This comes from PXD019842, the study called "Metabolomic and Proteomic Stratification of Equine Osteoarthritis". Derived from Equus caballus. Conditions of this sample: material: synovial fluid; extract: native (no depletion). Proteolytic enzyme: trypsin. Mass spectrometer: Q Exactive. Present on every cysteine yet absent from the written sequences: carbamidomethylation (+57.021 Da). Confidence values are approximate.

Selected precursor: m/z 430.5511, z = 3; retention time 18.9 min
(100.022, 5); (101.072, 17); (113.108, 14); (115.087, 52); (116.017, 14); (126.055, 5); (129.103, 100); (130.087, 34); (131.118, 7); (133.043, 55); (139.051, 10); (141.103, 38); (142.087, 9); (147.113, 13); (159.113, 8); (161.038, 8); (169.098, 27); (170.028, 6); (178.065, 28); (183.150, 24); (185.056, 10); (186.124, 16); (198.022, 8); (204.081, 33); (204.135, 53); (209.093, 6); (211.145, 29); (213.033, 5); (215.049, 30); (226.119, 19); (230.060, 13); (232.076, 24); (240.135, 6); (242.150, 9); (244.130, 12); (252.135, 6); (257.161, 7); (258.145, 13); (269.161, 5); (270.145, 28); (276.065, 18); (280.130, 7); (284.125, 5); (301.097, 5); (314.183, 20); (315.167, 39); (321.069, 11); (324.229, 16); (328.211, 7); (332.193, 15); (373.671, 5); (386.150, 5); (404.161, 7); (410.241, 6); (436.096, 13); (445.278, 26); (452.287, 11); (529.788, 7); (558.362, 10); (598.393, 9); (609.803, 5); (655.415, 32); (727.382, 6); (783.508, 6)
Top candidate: no confident match
Precursor neutral mass: 1288.631 Da